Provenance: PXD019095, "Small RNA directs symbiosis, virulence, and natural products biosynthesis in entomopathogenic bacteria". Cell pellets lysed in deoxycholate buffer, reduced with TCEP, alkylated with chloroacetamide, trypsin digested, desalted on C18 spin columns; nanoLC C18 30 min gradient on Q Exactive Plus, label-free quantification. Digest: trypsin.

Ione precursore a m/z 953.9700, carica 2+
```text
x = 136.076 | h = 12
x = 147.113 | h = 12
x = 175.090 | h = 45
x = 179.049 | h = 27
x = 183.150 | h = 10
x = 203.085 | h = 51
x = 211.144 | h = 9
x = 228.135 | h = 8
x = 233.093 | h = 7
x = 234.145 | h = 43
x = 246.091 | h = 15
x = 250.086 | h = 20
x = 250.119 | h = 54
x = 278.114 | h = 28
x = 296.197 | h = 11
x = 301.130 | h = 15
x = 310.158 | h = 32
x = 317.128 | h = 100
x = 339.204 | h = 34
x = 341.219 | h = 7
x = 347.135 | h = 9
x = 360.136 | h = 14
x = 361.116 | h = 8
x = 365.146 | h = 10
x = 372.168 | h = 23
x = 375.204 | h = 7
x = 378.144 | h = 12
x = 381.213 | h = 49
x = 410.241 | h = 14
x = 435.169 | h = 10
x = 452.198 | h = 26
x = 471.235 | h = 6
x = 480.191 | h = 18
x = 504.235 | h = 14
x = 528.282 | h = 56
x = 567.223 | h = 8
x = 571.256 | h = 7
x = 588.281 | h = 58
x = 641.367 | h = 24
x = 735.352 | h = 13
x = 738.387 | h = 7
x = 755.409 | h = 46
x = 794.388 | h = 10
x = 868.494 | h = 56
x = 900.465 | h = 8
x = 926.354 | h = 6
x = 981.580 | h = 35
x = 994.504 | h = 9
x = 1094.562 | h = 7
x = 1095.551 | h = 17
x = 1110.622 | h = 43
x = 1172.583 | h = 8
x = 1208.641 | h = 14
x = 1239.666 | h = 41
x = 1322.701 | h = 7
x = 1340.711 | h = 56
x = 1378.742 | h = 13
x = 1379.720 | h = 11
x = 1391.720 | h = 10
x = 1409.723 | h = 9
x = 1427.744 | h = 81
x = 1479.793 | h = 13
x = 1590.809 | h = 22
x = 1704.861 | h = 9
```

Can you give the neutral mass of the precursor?
It is 1905.925 Da, since (m/z − 1.00728) × 2 gives that value.

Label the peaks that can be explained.
147.11: y1, 234.15: y2, 381.21: y3, 528.28: y4, 641.37: y5, 755.41: y6, 868.49: y7, 981.58: y8, 1110.62: y9, 1239.67: y10, 1340.71: y11, 1427.74: y12, 1590.81: y13, 1704.86: y14, 203.09: b2, 317.13: b3, 480.19: b4, 567.22: b5, 926.35: b8, 738.39: y6-NH3, 1322.70: y11-H2O, 1409.72: y12-H2O, 175.09: a2, 452.20: a4, 228.14: int. LN, 246.09: int. MN, 250.12: int. NY-CO, 278.11: int. NY, 341.22: int. ILN, 347.14: int. NYS-H2O, 360.14: int. TEE, 365.15: int. NYS, 375.20: int. NLF, 136.08: imm. Y

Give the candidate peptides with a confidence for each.
AMNYSTEEILNLFFSK [high, 99%]